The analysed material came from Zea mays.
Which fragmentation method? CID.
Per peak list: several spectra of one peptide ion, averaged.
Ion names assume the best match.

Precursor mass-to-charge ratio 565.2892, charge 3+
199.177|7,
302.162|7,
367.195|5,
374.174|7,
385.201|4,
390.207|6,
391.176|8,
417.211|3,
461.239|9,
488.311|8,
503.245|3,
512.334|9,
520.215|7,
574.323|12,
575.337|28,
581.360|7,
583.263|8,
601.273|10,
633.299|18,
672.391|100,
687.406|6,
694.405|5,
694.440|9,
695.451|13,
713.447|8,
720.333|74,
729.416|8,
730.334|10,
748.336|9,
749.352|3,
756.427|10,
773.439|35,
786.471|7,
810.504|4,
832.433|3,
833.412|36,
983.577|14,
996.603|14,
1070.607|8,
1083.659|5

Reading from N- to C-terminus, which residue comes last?
Lysine, symbol K.

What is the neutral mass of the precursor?
1692.846 Da, calculated as (m/z − 1.00728) × 3.

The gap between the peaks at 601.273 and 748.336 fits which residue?
The interval measures 147.063 and matches phenylalanine (F), residue mass 147.068.

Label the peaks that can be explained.
y6 = 720.333, y7 = 833.412, y5 = 633.299, b6 = 601.273, b7-H2O = 730.334, b7 = 748.336, y3 = 391.176, b6-H2O = 583.263, y4 = 520.215, b4-H2O = 367.195, b4 = 385.201, y7 2+ = 417.211, b7 iso1 = 749.352

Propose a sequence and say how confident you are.
AAEIESFLLSIEDEK (very high, 99%)

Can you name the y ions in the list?
y3, y4, y5, y6 and y7.

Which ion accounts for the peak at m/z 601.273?
The ion b6 accounts for m/z 601.273: the first 6 residues (AAEIES), charge 1+.

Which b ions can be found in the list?
b4, b6 and b7.